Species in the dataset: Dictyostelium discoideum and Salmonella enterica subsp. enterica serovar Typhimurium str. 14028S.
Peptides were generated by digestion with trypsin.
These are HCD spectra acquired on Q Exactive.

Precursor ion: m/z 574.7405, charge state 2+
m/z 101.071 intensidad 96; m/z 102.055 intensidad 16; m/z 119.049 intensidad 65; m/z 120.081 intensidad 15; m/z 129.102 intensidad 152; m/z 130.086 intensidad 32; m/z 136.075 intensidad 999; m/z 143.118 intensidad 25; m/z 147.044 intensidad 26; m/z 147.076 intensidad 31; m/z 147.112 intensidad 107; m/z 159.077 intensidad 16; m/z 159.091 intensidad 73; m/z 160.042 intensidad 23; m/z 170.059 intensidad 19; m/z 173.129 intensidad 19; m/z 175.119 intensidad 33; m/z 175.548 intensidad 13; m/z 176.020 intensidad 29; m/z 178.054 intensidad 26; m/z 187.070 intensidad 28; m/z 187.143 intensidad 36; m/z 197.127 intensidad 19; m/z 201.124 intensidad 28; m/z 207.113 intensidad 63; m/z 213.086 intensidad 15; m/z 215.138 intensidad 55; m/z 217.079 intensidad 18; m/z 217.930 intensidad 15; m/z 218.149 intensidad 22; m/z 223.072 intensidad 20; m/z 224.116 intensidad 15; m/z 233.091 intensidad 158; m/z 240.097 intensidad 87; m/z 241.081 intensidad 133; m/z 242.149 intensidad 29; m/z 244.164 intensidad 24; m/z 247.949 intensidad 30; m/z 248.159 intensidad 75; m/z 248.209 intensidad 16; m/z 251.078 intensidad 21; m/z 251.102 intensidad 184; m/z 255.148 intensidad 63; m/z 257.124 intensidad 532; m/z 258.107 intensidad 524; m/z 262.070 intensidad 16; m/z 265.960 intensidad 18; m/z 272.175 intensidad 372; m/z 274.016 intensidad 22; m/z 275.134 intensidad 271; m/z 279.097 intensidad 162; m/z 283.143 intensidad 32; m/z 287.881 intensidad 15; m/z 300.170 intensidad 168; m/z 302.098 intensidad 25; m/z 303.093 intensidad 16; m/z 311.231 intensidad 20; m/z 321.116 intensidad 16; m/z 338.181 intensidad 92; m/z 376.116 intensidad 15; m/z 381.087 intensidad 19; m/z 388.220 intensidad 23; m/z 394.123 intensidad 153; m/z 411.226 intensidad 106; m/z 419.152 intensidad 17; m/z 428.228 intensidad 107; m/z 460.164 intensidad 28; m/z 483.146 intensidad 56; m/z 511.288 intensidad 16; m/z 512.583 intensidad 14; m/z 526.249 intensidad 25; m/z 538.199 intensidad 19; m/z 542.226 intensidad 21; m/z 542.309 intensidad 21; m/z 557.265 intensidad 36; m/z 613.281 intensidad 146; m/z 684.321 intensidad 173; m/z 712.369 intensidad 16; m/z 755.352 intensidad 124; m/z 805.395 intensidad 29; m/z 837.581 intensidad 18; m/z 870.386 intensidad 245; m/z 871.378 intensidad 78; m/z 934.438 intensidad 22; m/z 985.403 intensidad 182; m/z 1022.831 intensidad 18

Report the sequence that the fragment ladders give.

With m/z 574.7405 and charge 2+, the precursor has a neutral mass of 1147.466 Da.

y ladder as read from the C-terminus, with water plus a proton (19.018) as the base:
y1 147.112: +128.094 = K
y2 248.159: +101.047 = T
y3 411.226: +163.067 = Y
y4 526.249: +115.023 = D
y5 613.281: +87.032 = S
y6 684.321: +71.040 = A
y7 755.352: +71.031 = A
y8 870.386: +115.034 = D
y9 985.403: +115.017 = D
Delta (MH+ - last y): 163.07 = Y

Reading from the N-terminal end, the b series starts at a proton (1.007):
b2 279.097: +278.090 = a gap that may be D + Y, or F + M, or M + M(+15.99) (this step gives no order)
b3 394.123: +115.026 = D

The spectrum is assigned to YDDAASDYTK, calculated mass 1147.467 Da.

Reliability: 0.99
Interpreted peaks:
m/z 129.102: y1-H2O
m/z 130.086: y1-NH3
m/z 136.075: imm. Y
m/z 147.112: y1
m/z 248.159: y2
m/z 251.102: a2
m/z 258.107: internal DAA
m/z 279.097: b2
m/z 302.098: internal DDA
m/z 376.116: b3-H2O
m/z 394.123: b3
m/z 411.226: y3
m/z 526.249: y4
m/z 613.281: y5
m/z 684.321: y6
m/z 755.352: y7
m/z 870.386: y8
m/z 985.403: y9